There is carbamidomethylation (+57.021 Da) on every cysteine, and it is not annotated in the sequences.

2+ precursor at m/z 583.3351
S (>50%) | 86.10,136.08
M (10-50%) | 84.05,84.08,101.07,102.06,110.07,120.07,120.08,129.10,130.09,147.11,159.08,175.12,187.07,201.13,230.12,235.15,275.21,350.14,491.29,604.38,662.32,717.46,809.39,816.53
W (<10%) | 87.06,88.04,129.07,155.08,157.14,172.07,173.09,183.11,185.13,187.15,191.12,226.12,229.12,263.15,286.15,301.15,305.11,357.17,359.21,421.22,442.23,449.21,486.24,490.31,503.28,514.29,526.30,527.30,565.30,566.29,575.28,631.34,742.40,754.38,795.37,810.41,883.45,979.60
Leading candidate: DAYVLLSEKK
Probability correct: 0.99
Other candidates: n/a
Mods: none; Intensity explained: 60%; Bond coverage: 7 of 9; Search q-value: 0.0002; From protein: 60 kDa heat shock protein, mitochondrial (HSPD1, P10809); Position in protein: 241-250; Organism: Homo sapiens; Measured neutral mass: 1164.656 Da; Cleavage: one end was not made by the enzyme
Annotation: {"147.11": "y1+", "275.21": "y2+", "491.29": "y4+", "604.38": "y5+", "717.46": "y6+", "816.53": "y7+", "979.60": "y8+", "187.07": "b2+", "350.14": "b3+", "449.21": "b4+", "129.10": "y1-H2O+", "130.09": "y1-NH3+", "88.04": "a1+", "159.08": "a2+", "183.11": "internal LS-H2O", "201.13": "internal LS", "84.05": "E-H2O immonium", "84.08": "K-NH3 immonium", "86.10": "L/I immonium", "102.06": "E immonium", "136.08": "Y immonium"}

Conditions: The sample originates from Homo sapiens. Sample details: strain: HK-2; material: cells. Proteins were cut into peptides with trypsin. Mass spectrometer: Q Exactive. Fragmentation method: HCD.